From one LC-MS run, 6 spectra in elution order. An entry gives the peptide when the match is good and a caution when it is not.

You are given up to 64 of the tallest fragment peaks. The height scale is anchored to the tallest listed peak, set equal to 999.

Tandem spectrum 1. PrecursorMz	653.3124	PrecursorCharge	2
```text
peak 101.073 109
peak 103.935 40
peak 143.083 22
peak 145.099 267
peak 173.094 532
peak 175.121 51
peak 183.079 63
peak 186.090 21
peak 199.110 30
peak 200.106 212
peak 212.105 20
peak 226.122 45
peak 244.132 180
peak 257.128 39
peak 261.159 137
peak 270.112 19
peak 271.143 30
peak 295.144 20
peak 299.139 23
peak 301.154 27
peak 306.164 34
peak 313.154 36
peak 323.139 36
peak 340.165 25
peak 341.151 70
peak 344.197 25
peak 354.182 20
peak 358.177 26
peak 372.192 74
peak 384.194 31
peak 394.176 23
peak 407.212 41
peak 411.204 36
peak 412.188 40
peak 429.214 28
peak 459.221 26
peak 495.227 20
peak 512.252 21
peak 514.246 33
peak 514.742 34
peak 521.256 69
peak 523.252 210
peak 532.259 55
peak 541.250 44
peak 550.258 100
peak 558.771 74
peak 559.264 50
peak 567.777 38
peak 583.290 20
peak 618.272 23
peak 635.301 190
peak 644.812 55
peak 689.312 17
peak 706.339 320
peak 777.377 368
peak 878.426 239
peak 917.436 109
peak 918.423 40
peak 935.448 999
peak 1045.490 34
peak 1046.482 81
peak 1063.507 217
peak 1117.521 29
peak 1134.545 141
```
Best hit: no peptide assigned

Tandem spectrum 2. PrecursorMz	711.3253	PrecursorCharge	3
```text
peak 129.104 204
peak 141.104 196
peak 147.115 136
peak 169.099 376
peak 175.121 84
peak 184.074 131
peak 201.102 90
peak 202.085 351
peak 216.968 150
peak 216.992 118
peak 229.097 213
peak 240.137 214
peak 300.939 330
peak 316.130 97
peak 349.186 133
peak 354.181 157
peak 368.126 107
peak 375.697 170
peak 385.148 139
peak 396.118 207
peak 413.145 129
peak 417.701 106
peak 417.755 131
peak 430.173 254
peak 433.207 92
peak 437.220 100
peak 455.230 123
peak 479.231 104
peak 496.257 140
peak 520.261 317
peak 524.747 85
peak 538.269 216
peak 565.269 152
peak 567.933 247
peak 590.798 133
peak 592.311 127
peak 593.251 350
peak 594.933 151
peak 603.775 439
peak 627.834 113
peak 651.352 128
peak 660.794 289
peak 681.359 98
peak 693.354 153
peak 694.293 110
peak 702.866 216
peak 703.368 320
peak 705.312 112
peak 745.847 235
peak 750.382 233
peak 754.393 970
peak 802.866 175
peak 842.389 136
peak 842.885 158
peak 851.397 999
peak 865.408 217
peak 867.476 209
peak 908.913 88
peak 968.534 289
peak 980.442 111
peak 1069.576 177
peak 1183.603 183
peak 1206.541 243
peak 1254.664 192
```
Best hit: none found

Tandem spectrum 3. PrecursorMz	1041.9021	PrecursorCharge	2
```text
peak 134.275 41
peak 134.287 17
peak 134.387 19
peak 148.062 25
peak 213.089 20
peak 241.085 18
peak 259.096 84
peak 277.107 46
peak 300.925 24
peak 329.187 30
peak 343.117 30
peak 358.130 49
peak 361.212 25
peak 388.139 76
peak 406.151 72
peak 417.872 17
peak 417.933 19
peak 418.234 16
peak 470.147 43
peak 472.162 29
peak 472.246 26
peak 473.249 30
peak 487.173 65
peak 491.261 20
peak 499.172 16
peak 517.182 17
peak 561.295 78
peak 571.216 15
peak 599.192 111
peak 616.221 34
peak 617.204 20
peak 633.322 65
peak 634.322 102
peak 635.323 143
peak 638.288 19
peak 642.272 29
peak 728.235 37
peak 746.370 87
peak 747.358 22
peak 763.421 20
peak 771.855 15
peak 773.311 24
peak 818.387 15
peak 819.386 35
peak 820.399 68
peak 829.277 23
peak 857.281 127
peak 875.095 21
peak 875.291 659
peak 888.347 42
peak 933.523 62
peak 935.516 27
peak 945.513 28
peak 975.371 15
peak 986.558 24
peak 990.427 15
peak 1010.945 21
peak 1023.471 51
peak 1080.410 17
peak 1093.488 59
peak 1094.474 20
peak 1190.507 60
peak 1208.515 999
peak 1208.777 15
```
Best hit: unidentified

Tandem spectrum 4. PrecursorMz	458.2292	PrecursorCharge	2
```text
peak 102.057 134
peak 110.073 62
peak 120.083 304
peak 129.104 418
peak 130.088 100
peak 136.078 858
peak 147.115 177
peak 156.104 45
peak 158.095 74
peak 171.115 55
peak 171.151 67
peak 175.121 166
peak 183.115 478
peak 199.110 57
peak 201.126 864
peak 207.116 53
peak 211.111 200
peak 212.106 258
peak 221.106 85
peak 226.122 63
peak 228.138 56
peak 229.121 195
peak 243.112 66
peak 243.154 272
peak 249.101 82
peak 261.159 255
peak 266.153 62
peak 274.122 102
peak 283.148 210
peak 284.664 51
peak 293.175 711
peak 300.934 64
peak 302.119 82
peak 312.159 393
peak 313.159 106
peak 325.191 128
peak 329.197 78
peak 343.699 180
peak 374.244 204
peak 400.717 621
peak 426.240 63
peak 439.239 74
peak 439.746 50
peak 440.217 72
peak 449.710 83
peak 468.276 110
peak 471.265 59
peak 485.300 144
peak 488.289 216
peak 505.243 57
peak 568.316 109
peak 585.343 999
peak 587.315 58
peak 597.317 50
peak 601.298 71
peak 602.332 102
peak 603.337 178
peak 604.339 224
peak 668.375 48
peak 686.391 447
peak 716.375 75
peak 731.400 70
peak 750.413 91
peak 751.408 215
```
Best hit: none found

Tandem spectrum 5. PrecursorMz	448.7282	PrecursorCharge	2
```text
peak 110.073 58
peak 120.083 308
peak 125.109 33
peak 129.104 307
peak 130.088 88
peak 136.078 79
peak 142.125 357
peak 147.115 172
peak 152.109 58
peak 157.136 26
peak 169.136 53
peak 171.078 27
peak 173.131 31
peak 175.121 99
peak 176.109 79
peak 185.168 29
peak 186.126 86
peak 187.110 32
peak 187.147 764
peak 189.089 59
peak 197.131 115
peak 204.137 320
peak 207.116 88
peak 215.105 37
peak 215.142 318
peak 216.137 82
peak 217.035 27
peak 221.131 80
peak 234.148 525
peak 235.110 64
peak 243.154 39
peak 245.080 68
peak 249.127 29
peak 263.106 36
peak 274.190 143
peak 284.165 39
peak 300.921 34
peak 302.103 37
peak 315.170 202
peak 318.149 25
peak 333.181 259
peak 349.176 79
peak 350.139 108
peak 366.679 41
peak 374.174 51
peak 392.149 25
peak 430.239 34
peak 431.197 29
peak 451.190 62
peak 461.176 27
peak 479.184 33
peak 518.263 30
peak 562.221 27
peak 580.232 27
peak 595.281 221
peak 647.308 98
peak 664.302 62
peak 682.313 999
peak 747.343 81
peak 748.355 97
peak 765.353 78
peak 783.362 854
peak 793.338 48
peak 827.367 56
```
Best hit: ITSFDEGK
Match confidence: 95%
Elemental formula: C39H61N9O15 | Precursor mass error: +14.6 ppm | Bonds covered: 6 of 7 | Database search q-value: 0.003
Peaks accounted for: 120.08 (immonium F) | 129.10 (y(1)-H2O) | 130.09 (y(1)-NH3) | 147.12 (y(1)) | 171.08 (TS-H2O internal) | 186.13 (y(2)-H2O) | 187.11 (y(2)-NH3) | 187.15 (a(2)) | 189.09 (TS internal) | 197.13 (b(2)-H2O) | 204.14 (y(2)) | 207.12 (SF-CO internal) | 215.14 (b(2)) | 235.11 (SF internal) | 245.08 (DE internal) | 263.11 (FD internal) | 284.17 (b(3)-H2O) | 302.10 (DEG internal) | 315.17 (y(3)-H2O) | 333.18 (y(3)) | 350.14 (SFD internal) | 392.15 (FDE internal) | 451.19 (TSFD internal) | 479.18 (SFDE internal) | 595.28 (y(5)) | 664.30 (y(6)-H2O) | 682.31 (y(6)) | 765.35 (y(7)-H2O) | 783.36 (y(7))

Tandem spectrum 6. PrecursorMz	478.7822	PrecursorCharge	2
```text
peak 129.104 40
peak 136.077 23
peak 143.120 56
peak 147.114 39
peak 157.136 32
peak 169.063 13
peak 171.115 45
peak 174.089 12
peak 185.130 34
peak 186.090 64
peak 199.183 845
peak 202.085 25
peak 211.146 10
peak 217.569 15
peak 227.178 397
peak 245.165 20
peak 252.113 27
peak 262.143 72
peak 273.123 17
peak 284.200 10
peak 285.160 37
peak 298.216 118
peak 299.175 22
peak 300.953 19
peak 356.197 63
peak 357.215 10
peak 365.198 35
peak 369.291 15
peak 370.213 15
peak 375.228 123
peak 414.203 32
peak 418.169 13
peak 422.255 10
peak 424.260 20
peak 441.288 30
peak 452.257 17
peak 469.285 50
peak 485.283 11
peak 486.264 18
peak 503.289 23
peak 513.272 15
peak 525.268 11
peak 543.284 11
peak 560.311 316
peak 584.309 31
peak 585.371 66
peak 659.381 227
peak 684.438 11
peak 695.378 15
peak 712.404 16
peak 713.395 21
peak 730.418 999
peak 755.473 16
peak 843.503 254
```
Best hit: NSAVPLLDK
Match confidence: 85%
Elemental formula: C42H73N11O14 | Precursor mass error: +16.7 ppm | Bonds covered: 6 of 8 | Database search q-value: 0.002
Peaks accounted for: 129.10 (y(1)-H2O) | 147.11 (y(1)) | 174.09 (a(2)) | 202.09 (b(2)) | 262.14 (y(2)) | 273.12 (b(3)) | 357.22 (y(3)-H2O) | 375.23 (y(3)) | 585.37 (y(5)) | 684.44 (y(6)) | 755.47 (y(7))
Probably mixed in: ILAVGQLDK/2 at m/z 478.80, with 227.18 (b(2)) | 298.22 (b(3)) | 503.29 (y(4)) | 560.31 (y(5)) | 659.38 (y(6)) | 730.42 (y(7)) | 843.50 (y(8))

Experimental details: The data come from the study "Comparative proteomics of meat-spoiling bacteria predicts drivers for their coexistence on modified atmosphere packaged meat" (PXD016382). Recorded for this sample: material: bacterial cells; medium: meat simulation medium; time: exponential growth phase. The proteins had been digested by trypsin. Acquisition: HCD on Q Exactive HF-X.